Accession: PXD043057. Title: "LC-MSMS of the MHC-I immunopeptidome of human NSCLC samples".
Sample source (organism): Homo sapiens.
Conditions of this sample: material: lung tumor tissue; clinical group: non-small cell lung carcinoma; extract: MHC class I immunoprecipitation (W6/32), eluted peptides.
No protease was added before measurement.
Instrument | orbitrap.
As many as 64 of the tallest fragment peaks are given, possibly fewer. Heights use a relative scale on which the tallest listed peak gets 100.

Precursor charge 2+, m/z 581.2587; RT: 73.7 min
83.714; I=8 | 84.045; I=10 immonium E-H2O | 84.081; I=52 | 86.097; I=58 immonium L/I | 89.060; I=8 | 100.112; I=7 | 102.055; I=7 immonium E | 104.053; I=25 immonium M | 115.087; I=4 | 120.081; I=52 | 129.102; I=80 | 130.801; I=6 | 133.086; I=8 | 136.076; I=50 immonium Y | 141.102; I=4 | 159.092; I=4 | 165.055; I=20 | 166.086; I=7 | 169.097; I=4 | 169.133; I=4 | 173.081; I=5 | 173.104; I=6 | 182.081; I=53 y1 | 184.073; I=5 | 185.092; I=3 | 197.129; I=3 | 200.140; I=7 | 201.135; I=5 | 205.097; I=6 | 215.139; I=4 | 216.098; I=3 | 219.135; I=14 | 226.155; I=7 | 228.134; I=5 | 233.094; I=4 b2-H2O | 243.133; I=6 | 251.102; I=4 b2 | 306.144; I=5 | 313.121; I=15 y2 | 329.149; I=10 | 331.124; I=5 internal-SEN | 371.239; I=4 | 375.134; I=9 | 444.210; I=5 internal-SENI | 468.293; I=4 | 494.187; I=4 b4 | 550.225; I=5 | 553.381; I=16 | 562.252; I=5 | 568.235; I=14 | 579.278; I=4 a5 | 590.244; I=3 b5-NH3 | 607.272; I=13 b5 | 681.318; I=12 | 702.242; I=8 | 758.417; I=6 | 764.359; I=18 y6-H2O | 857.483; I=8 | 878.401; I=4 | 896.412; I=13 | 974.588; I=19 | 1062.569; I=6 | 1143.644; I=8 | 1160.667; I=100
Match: YSENIIEMY
Match confidence: 0.99
Mods: none | Elemental formula: C52H76N10O18S | Theoretical neutral mass: 1160.5060 Da | Matched intensity: 32% | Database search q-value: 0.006 | From protein: Myosin-10 (MYH10, P35580) | Neutral mass: 1160.503 Da | Order not fixed by the main ion series: Y1-S2, E3-N4, I6-E7